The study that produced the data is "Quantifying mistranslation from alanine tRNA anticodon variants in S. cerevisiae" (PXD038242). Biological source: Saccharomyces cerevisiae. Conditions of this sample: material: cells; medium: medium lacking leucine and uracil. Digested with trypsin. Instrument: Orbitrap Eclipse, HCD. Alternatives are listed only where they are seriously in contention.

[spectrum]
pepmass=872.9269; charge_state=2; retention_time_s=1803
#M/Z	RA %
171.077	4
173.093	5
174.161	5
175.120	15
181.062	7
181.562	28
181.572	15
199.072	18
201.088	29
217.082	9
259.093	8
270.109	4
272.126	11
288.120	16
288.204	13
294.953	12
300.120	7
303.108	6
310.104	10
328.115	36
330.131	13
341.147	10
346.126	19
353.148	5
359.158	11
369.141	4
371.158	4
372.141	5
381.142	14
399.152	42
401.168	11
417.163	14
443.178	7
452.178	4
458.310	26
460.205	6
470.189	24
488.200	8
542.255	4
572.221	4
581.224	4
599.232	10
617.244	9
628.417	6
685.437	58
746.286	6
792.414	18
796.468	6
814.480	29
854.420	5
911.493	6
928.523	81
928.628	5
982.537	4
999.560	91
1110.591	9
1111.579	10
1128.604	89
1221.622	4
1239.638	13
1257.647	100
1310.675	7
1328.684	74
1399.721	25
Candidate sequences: {"ESEAAEEANEGK(+42.01)K(+42.01)LR": "highly likely"}
Formula: C71H117N21O30
Precursor mass error: +6.7 ppm
Share of listed intensity explained: 84%
Backbone bonds with an ion: 13 of 14
Neutral mass: 1743.839 Da
Order not fixed by the main ion series: E1-S2
Fragment annotation: 173.093 internal-EA-CO, 175.120 y1, 199.072 b2-H2O, 201.088 internal-EA, 217.082 b2, 259.093 internal-EE, 270.109 internal-SEA-H2O, 272.126 internal-EAA, 288.120 internal-SEA, 288.204 y2, 328.115 b3-H2O, 330.131 internal-AEE, 346.126 b3, 359.158 internal-SEAA, 399.152 b4-H2O, 401.168 internal-EAAE, 417.163 b4, 458.310 y3, 460.205 a5, 470.189 b5-H2O, 488.200 b5, 599.232 b6-H2O, 617.244 b6, 628.417 y4, 685.437 y5, 746.286 b7, 796.468 y6-H2O, 814.480 y6, 911.493 y7-NH3, 928.523 y7, 982.537 y8-NH3, 999.560 y8, 1110.591 y9-H2O, 1111.579 y9-NH3, 1128.604 y9, 1239.638 y10-H2O, 1257.647 y10, 1310.675 y11-H2O, 1328.684 y11, 1399.721 y12